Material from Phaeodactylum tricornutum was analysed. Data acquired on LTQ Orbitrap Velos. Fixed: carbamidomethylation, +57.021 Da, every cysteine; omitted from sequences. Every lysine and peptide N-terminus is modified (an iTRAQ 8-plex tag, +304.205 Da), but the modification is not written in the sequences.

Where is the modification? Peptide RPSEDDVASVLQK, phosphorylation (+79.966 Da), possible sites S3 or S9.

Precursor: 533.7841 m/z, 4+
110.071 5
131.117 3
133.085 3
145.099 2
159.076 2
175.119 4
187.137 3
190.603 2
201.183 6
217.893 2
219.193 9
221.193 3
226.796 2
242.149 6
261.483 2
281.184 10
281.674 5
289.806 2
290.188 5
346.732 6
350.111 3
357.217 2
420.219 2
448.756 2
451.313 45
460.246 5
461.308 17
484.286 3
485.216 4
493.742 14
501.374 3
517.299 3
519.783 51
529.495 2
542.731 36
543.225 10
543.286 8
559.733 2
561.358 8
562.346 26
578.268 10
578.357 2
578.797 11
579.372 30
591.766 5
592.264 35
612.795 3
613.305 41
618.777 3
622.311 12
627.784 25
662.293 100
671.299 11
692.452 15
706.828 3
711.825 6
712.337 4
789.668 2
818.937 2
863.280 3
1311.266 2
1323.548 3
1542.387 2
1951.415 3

Agreement with b6++ at 542.731, b7++ at 592.264 and b8++ at 627.784 is found for S3 but not for S9. The site is S3: RPS[Phospho]EDDVASVLQK.

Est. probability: 0.99
Matched peaks: 159.08 is internal AS | 242.15 is internal LQ | 281.67 is y2-NH3++ | 290.19 is y2++ | 346.73 is y3++ | 451.31 is y1 | 461.31 is b1 | 485.22 is b5++ | 493.74 is b6-H3PO4++ | 542.73 is b6++ | 543.23 is b6++ M+1 | 543.29 is b7-H3PO4++ | 561.36 is y2-H2O | 562.35 is y2-NH3 | 578.80 is b8-H3PO4++ | 579.37 is y2 | 592.26 is b7++ | 618.78 is b8-H2O++ | 622.31 is b9-H3PO4++ | 627.78 is b8++ | 662.29 is b9-H2O++ | 671.30 is b9++ | 692.45 is y3 | 711.83 is b10-H2O++ | 712.34 is b10-H2O++ M+1